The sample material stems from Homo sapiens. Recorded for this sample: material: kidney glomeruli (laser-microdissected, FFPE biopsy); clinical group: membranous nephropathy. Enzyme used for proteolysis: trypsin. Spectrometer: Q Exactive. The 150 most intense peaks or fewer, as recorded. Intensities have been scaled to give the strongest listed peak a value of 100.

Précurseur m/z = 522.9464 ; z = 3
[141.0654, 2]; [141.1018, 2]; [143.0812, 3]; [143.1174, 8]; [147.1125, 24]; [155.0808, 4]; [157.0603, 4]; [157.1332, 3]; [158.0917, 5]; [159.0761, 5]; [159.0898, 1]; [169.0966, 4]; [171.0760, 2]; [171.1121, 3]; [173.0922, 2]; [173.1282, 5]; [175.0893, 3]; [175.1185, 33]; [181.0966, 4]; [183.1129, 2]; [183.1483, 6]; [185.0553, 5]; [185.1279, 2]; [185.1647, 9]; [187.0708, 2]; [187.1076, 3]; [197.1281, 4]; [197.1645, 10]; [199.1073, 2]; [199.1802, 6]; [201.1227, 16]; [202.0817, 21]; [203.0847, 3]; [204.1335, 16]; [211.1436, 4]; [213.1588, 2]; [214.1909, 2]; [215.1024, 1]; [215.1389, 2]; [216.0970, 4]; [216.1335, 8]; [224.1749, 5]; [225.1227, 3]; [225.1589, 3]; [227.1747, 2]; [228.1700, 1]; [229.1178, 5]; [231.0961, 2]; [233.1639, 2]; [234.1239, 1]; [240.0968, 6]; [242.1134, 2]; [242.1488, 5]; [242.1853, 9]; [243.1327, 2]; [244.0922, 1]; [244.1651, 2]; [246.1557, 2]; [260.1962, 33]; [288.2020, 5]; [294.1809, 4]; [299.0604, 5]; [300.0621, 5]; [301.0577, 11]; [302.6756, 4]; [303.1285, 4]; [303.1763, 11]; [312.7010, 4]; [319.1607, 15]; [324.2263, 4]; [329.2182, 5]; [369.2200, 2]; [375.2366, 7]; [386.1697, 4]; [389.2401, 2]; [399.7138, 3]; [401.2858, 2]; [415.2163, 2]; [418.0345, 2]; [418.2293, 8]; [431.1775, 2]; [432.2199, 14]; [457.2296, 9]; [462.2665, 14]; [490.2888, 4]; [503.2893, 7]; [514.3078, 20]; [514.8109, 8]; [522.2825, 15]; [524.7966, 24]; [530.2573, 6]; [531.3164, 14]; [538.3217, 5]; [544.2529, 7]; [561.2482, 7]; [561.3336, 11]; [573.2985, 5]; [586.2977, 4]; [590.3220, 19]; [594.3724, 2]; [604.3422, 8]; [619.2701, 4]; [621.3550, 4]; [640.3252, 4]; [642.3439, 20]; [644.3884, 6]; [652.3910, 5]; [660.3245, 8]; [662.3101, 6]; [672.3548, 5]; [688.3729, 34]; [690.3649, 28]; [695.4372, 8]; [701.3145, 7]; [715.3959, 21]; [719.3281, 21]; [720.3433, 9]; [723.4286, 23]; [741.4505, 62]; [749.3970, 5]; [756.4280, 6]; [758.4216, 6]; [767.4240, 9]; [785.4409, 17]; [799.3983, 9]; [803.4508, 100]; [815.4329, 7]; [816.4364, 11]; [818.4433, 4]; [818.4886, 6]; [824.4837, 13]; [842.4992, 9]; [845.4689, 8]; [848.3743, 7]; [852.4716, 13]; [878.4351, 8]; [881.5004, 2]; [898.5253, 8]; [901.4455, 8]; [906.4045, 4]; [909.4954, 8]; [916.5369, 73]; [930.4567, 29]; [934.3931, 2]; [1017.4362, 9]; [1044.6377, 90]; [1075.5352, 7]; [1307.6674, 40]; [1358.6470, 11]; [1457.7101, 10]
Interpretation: IQIHQEEVQSSLR - highly likely, 90%
Chemical formula: C66H111N21O23
Theoretical neutral mass: 1565.8162 Da
Error: +0.8 ppm
Matched intensity: 14%
Bond coverage: 9 of 12
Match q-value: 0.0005
Source protein: Nesprin-1 (SYNE1, Q8NF91)
Order taken from the database: I1-Q2, I3-H4, Q5-E6
Peak annotations:
  158.0917 y1-NH3
  175.1185 y1
  225.1227 b2-NH3
  242.1488 b2
  288.2020 y2
  375.2366 y3
  462.2665 y4
  573.2985 y5-NH3
  590.3220 y5
  640.3252 b11 2+
  672.3548 y6-NH3
  749.3970 b6
  818.4433 y7
  878.4351 b7
  930.4567 y8-NH3
  1075.5352 y9
  1307.6674 y11-H2O